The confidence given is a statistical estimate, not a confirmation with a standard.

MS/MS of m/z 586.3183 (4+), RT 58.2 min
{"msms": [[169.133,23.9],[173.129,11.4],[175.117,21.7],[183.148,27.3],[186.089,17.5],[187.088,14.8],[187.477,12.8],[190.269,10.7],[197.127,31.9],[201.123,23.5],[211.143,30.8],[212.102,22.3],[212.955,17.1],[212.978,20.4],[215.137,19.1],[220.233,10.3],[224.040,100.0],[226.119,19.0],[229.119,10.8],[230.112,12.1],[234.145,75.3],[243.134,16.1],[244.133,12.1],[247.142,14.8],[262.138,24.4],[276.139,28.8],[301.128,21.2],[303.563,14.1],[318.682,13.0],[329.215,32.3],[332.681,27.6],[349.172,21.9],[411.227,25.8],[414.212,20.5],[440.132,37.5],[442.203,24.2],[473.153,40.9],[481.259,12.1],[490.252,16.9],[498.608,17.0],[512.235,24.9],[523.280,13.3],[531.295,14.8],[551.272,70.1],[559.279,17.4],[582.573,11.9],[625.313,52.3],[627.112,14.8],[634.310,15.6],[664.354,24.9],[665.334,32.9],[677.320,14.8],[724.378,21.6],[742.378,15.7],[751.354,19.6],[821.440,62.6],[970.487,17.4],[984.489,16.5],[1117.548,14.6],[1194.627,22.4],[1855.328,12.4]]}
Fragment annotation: y2 = 234.145, b4 2+ = 276.139, b2 = 301.128, b5 2+ = 332.681, y3 = 349.172, y7 2+ = 411.227, b3 = 414.212, y4 = 512.235, a4 = 523.280, b4 = 551.272, y5 = 625.313, b5 = 664.354, y6 = 724.378, y7 = 821.440, y8 = 984.489, y10 = 1194.627
Likeliest peptide: HYLHIIENKPLYPVIYDSK
Assignment confidence: 0.99
Modifications: none
Elemental formula: C112H168N26O29
Calculated mass: 2341.2471 Da
Mass error: -1.3 ppm
Bonds covered: 12 of 18
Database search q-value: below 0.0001
Species: Bos taurus

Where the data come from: Organism of origin: Bos taurus. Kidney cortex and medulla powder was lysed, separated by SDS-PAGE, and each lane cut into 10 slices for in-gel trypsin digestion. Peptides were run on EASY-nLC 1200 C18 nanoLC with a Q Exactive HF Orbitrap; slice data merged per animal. Sample details: strain: German Holstein; material: kidney cortex and medulla; medium: total mixed ration, 15% crude protein. The peptides result from digestion with trypsin. Acquisition instrument: Q Exactive HF.